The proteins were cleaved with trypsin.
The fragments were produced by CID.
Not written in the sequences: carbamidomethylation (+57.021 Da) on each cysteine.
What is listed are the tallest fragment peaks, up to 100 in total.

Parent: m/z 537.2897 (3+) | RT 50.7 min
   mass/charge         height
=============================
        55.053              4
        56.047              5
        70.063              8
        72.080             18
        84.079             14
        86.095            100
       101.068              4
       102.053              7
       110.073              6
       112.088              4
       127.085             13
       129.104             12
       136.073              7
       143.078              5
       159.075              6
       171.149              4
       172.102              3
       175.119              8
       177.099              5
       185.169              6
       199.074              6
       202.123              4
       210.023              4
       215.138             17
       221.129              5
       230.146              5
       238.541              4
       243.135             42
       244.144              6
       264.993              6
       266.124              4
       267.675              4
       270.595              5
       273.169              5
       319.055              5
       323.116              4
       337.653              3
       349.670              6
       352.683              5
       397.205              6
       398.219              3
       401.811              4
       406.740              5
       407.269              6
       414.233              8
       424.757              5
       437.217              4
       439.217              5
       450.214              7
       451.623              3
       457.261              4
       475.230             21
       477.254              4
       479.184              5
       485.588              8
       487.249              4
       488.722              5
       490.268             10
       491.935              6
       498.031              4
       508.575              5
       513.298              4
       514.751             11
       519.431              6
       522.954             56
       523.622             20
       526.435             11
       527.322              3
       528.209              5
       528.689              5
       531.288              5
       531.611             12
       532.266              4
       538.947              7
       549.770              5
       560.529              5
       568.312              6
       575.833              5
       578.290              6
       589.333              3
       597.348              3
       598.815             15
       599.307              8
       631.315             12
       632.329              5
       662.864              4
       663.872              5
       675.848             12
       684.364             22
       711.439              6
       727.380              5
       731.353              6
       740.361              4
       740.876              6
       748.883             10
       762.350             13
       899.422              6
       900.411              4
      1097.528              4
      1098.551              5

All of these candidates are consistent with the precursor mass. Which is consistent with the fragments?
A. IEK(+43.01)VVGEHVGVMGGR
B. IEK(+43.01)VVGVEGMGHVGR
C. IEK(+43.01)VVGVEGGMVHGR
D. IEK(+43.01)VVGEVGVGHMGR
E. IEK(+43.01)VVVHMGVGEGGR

The answer is E, IEK(+43.01)VVVHMGVGEGGR.

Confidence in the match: fairly high, 90%
Annotation: imm(L/I) (86.095) | b2 (243.135) | y13^2+ (684.364) | y5 (475.230) | imm(V) (72.080) | a2 (215.138) | y12^2+ (598.815) | y8 (762.350) | parent-NH3^3+ (531.611) | y13-NH3^2+ (675.848) | y7 (631.315) | b8^2+ (490.268) | y14^2+ (748.883) | b3 (414.233) | y1 (175.119) | imm(E) (102.053) | y9^2+ (450.214) | y9 (899.422) | imm(H) (110.073) | b6 (711.439) | b10^2+ (568.312) | b3-NH3 (397.205) | parent-H2O^3+ (531.288) | b7^2+ (424.757) | b4 (513.298) | y14-NH3^2+ (740.361) | imm(R-NH3) (112.088)